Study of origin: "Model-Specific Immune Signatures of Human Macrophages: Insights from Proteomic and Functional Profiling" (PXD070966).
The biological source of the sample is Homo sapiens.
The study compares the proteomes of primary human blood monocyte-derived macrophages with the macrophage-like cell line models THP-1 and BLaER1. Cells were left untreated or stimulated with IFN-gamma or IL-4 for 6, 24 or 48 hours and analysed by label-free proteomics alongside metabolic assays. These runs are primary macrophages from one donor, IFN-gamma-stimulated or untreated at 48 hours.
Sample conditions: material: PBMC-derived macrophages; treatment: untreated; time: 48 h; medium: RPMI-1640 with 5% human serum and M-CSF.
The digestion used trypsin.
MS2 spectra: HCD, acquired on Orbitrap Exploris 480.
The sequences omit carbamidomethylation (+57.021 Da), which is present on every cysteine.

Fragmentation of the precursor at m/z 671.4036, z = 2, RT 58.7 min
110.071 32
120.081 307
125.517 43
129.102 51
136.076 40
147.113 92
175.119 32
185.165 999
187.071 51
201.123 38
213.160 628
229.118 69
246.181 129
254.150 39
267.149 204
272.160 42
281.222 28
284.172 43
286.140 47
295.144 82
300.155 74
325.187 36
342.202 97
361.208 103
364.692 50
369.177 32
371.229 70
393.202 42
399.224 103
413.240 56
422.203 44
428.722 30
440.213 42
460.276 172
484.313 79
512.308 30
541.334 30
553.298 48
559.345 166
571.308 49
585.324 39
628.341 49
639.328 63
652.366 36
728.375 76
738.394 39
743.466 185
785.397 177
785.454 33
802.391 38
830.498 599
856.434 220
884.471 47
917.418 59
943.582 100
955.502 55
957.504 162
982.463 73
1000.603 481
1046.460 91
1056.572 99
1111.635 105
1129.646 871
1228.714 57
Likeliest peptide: LVEGLSALVVDVK - near certain
PTMs: none
Formula: C61H108N14O19
Calculated monoisotopic mass: 1340.7915 Da
Error: +0.8 ppm
Bond coverage: 11 of 12
Source protein: Thymidine phosphorylase (TYMP, P19971)
Position in protein: 223-235
Species: Homo sapiens
Observed mass: 1340.793 Da
Order not fixed by the main ion series: A7-L8
Peak identities:
  129.102 y1-H2O
  147.113 y1
  185.165 a2
  187.071 EG internal
  201.123 LS internal
  213.160 b2
  229.118 VE internal
  246.181 y2
  254.150 LSA-H2O internal
  272.160 LSA internal
  286.140 VEG internal
  300.155 EGL internal
  342.202 b3
  361.208 y3
  371.229 a4
  399.224 b4
  413.240 VVDV internal
  460.276 y4
  484.313 a5
  512.308 b5
  541.334 y5-H2O
  559.345 y5
  652.366 b7-H2O
  743.466 y7
  830.498 y8
  943.582 y9
  1000.603 y10
  1111.635 y11-H2O
  1129.646 y11
  1228.714 y12